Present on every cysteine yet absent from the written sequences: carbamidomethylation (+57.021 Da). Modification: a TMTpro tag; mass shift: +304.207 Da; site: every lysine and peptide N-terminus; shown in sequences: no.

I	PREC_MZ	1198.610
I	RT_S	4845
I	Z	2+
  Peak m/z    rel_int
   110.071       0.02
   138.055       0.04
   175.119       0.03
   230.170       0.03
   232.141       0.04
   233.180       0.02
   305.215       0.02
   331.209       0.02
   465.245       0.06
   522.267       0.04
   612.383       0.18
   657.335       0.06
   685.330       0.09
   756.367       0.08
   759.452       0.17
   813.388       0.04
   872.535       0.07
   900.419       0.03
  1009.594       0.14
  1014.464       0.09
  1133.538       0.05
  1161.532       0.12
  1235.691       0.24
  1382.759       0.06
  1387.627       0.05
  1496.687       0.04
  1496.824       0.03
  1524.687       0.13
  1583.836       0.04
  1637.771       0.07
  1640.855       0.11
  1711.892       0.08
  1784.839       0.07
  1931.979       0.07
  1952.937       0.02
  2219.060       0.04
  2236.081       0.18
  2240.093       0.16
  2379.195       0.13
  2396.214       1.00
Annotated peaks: 175.119 y1 +R; 232.141 y2 +G; 331.209 y3 +V; 612.383 y6 +PAL; 759.452 y7 +F; 872.535 y8 +I; 1009.594 y9 +H; 1235.691 y11 +PE; 1382.759 y12 +F; 1583.836 y14 +SN; 1640.855 y15 +G; 1711.892 y16 +A; 1931.979 y18 +GY; 465.245 b1 +C; 522.267 b2 +G; 685.330 b3 +Y; 756.367 b4 +A; 813.388 b5 +G; 900.419 b6 +S; 1014.464 b7 +N; 1161.532 b8 +F; 1387.627 b10 +PE; 1524.687 b11 +H; 1637.771 b12 +I; 1784.839 b13 +F; 1952.937 b15 +PA; 657.335 a3; 1133.538 a8; 1496.687 a11; 2396.214 precursor; 110.071 H immonium; 305.215 intact tag
Match: CGYAGSNFPEHIFPALVGR (0.99)
Modified residues: only the fixed ones
From protein: Actin-related protein 2 (Actr2, Q5M7U6)
Precursor neutral mass: 2395.205 Da

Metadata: The specimen is from Rattus norvegicus. Proteins were cut into peptides with trypsin. Data were collected on Q Exactive HF.